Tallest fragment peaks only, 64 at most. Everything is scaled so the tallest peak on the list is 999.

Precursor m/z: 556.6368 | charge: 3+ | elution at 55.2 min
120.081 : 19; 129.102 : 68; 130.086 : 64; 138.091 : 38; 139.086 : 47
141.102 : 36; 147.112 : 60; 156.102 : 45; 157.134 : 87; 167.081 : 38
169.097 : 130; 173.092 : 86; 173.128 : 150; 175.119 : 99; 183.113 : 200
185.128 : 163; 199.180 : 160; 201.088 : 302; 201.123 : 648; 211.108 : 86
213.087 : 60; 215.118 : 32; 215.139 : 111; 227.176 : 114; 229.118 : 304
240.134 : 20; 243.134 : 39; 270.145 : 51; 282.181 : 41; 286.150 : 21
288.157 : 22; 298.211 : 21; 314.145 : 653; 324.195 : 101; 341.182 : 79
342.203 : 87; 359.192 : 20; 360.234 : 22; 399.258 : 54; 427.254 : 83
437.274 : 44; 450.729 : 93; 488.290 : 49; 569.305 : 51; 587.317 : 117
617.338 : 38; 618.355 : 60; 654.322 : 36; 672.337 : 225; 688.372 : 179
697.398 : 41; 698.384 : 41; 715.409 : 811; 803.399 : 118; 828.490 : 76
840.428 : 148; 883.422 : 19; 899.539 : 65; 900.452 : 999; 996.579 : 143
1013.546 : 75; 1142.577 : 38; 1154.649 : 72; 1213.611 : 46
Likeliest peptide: EVLLAEIPDAEQGKR (firm)
Formula: C72H122N20O25 | Precursor error: -0.3 ppm | Residues the ladder does not order: E1-V2, G13-K14
Peak identities:
120.081 : 19 "unknown"; 129.102 : 68 "unknown"; 130.086 : 64 "unknown"; 138.091 : 38 "unknown"; 139.086 : 47 "unknown"
141.102 : 36 "unknown"; 147.112 : 60 "unknown"; 156.102 : 45 "unknown"; 157.134 : 87 "unknown"; 167.081 : 38 "unknown"
169.097 : 130 "unknown"; 173.092 : 86 "unknown"; 173.128 : 150 "unknown"; 175.119 : 99 "y1+"; 183.113 : 200 "unknown"
185.128 : 163 "unknown"; 199.180 : 160 "unknown"; 201.088 : 302 "unknown"; 201.123 : 648 "a2+"; 211.108 : 86 "b2-H2O+"
213.087 : 60 "unknown"; 215.118 : 32 "unknown"; 215.139 : 111 "unknown"; 227.176 : 114 "unknown"; 229.118 : 304 "b2+"
240.134 : 20 "unknown"; 243.134 : 39 "unknown"; 270.145 : 51 "unknown"; 282.181 : 41 "unknown"; 286.150 : 21 "unknown"
288.157 : 22 "unknown"; 298.211 : 21 "internal-LLA"; 314.145 : 653 "unknown"; 324.195 : 101 "b3-H2O+"; 341.182 : 79 "unknown"
342.203 : 87 "b3+"; 359.192 : 20 "unknown"; 360.234 : 22 "y3+"; 399.258 : 54 "unknown"; 427.254 : 83 "internal-LLAE"
437.274 : 44 "b4-H2O+"; 450.729 : 93 "y8++"; 488.290 : 49 "y4+"; 569.305 : 51 "unknown"; 587.317 : 117 "unknown"
617.338 : 38 "y5+"; 618.355 : 60 "unknown"; 654.322 : 36 "unknown"; 672.337 : 225 "unknown"; 688.372 : 179 "y6+"
697.398 : 41 "unknown"; 698.384 : 41 "unknown"; 715.409 : 811 "unknown"; 803.399 : 118 "y7+"; 828.490 : 76 "unknown"
840.428 : 148 "unknown"; 883.422 : 19 "y8-NH3+"; 899.539 : 65 "unknown"; 900.452 : 999 "y8+"; 996.579 : 143 "unknown"
1013.546 : 75 "y9+"; 1142.577 : 38 "y10+"; 1154.649 : 72 "unknown"; 1213.611 : 46 "y11+"

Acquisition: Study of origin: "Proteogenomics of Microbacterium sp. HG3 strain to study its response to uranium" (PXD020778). Sample: Microbacterium sp. Sample details: strain: HG3. The proteins underwent trypsin digestion. Spectra from Q Exactive HF.